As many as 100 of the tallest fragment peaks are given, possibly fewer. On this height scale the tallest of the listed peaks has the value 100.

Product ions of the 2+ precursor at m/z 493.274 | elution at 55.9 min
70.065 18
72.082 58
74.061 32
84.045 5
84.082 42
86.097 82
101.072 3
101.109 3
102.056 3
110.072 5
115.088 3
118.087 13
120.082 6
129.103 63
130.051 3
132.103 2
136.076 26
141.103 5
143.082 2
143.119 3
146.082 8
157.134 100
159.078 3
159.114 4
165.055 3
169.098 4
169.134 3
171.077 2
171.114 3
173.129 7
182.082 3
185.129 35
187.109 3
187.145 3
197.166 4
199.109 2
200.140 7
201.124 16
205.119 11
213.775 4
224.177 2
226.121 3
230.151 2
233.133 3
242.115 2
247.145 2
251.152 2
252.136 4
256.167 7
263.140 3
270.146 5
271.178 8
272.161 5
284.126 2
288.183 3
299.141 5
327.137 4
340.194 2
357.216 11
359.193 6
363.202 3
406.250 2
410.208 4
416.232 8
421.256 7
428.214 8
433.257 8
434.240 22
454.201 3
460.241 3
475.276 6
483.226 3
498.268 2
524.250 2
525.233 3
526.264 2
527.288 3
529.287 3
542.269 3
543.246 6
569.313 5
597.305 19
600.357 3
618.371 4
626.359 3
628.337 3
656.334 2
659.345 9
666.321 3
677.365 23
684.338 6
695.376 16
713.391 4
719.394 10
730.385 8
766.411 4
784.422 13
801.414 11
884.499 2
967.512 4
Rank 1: ALAAKYYSV [very strong, 99%]
Elemental formula: C47H72N10O13
Calculated mass: 984.5280 Da
Intensity explained: 48%
Bond coverage: 6 of 8
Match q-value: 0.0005
Organism: Homo sapiens
Stretches of unproven order: A1-L2, K5-Y6
Ions assigned:
* 72.082 = Imm-V
* 84.082 = Imm-K-NH3
* 86.097 = Imm-L/I
* 101.109 = Imm-K
* 118.087 = y1
* 136.076 = Imm-Y
* 157.134 = a2
* 185.129 = b2
* 187.109 = y2-H2O
* 205.119 = y2
* 256.167 = b3
* 271.178 = internal AAK
* 363.202 = internal AKY
* 434.240 = internal AAKY
* 600.357 = b6-H2O
* 618.371 = b6
* 659.345 = y5
* 730.385 = y6
* 801.414 = y7

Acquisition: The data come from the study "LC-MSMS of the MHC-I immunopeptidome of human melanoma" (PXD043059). The sample originates from Homo sapiens. Conditions of this sample: extract: MHC class I immunoprecipitated peptides. There was no protease digestion in this experiment. Note that the instrument was orbitrap.